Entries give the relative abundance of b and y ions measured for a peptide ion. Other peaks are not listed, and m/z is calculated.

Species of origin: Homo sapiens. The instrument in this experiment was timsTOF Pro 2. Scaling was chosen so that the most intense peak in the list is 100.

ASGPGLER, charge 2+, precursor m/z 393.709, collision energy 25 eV
304.162	13	y2
417.246	12	y3
474.267	100	y4
571.320	39	y5
628.341	58	y6
715.373	37	y7

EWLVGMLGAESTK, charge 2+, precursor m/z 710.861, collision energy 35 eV
316.129	46	b2
335.193	33	y3
429.213	64	b3
464.235	10	y4
528.282	17	b4
535.272	12	y5
585.303	14	b5
592.294	42	y6
705.378	25	y7
716.344	14	b6
829.428	8	b7
836.418	10	y8
893.440	100	y9
957.486	13	b9
992.508	31	y10
1105.592	18	y11
1173.561	7	b11

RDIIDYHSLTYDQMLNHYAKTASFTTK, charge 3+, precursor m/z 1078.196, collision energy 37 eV
385.219	65	b3
684.849	100	y12^2
741.391	65	y13^2
876.406	45	b14^2
932.949	65	b15^2
1058.500	76	b17^2
1368.691	48	y12

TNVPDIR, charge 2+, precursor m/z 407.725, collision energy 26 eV
216.098	10	b2
288.203	37	y2
315.166	16	b3
403.230	19	y3
500.283	100	y4
599.351	32	y5
713.394	23	y6

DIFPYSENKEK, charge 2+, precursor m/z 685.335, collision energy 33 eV
229.118	82	b2
376.187	84	b3
473.239	57	b4
518.293	41	y4
647.336	27	y5
723.335	40	b6
734.368	18	y6
897.431	61	y7
994.484	100	y8
1094.515	55	b9
1141.552	38	y9
1223.558	18	b10

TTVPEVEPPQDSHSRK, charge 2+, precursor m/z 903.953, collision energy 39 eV
614.337	80	y5
756.377	75	b7
853.430	86	b8
954.475	100	y8
1051.528	85	y9
1180.571	48	y10
1193.568	78	b11
1279.639	49	y11

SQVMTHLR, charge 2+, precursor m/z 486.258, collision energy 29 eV
216.098	5	b2
288.203	8	y2
315.166	11	b3
425.262	25	y3
526.310	28	y4
547.254	6	b5
657.350	100	y5
684.313	4	b6
756.419	88	y6
797.397	3	b7
884.477	3	y7

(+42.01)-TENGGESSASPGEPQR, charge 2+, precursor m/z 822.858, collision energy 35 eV
387.151	55	b3
501.194	66	b5
630.237	100	b6
683.347	11	y6
1015.480	68	y10
1144.523	61	y11
1201.544	60	y12
1258.566	82	y13

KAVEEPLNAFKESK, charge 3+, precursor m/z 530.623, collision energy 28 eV
234.145	38	y2
355.198	39	y6^2
363.187	13	y3
428.250	48	b4
491.282	33	y4
517.287	36	y9^2
557.293	35	b5
638.351	29	y5
646.330	29	y11^2
654.346	25	b6
678.862	53	b12^2
695.864	48	y12^2
709.388	44	y6
722.378	38	b13^2
731.383	90	y13^2
767.430	27	b7
823.431	100	y7
881.473	14	b8
936.515	12	y8
952.510	25	b9
1033.568	27	y9
1099.578	7	b10
1162.610	26	y10

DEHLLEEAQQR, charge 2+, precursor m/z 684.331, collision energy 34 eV
382.136	31	b3
495.220	36	b4
502.273	60	y4
608.304	14	b5
631.316	56	y5
737.346	28	b6
760.358	34	y6
866.389	18	b7
873.442	100	y7
937.426	36	b8
986.527	22	y8
1065.485	21	b9
1193.543	14	b10